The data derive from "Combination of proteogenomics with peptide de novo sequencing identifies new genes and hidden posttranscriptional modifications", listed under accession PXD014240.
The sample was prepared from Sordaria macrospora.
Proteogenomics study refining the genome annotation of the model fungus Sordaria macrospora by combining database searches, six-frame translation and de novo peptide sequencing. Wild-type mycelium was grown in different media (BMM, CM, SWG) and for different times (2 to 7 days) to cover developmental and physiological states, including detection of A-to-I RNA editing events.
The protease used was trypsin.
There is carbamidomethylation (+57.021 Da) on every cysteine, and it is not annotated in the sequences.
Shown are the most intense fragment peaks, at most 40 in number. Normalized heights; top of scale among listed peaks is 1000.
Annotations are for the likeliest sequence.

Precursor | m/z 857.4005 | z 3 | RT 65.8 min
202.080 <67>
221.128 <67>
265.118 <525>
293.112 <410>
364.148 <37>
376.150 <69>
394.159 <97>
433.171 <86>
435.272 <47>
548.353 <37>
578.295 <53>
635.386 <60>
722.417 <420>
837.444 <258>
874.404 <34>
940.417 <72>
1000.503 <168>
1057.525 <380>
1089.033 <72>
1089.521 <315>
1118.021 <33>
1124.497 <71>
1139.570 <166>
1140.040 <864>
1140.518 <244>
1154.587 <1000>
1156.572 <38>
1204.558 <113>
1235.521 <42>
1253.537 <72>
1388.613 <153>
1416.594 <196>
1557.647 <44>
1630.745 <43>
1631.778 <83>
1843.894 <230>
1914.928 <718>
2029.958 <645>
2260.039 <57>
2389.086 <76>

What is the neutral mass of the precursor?
(m/z − 1.00728) × 3 = 2569.180 Da.

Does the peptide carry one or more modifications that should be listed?
The answer is no.

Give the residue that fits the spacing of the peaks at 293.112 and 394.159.
The spacing of 101.047 matches threonine (T), whose residue mass is 101.048.

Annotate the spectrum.
435.272  y3
548.353  y4
635.386  y5
722.417  y6
837.444  y7
1000.503  y8
1057.525  y9
1154.587  y10
1843.894  y16
1914.928  y17
2029.958  y18
293.112  b2
394.159  b3
940.417  b8
1253.537  b11
1416.594  b12
2260.039  y20-H2O
2389.086  y21-H2O
376.150  b3-H2O
1235.521  b11-H2O
265.118  a2
1388.613  a12
364.148  TFD internal
433.171  PGYD internal

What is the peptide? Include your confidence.
  YETFDAGRPESYPGYDSSIFLR | 99%

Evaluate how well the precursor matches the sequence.
By calculation the m/z is 857.3993, which means an error of +1.4 ppm.

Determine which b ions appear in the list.
b2, b3, b8, b11 and b12.

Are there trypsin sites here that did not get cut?
It has none.